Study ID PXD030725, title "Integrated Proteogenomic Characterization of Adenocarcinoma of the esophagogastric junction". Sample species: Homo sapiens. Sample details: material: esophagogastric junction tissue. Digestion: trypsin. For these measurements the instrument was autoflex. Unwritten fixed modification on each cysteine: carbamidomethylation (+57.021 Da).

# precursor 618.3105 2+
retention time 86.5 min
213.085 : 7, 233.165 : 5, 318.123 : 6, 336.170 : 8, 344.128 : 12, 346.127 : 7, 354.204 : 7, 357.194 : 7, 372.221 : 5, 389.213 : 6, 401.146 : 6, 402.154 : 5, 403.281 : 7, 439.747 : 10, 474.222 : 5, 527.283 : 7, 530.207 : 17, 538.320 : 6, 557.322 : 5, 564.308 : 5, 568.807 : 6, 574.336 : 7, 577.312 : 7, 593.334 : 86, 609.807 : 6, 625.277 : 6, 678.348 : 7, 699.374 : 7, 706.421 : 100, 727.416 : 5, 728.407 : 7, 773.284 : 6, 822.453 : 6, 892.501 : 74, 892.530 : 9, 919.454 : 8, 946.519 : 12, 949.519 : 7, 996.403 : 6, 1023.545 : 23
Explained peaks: 344.128 b3+, 357.194 int WIG, 372.221 y3-NH3+, 530.207 b4+, 593.334 y5+, 609.807 p-NH3++, 625.277 b5-H2O+, 706.421 y6+, 892.501 y7+
Top hit: D(-h2o)VM(ox)WIGFLTR
Probability: 40%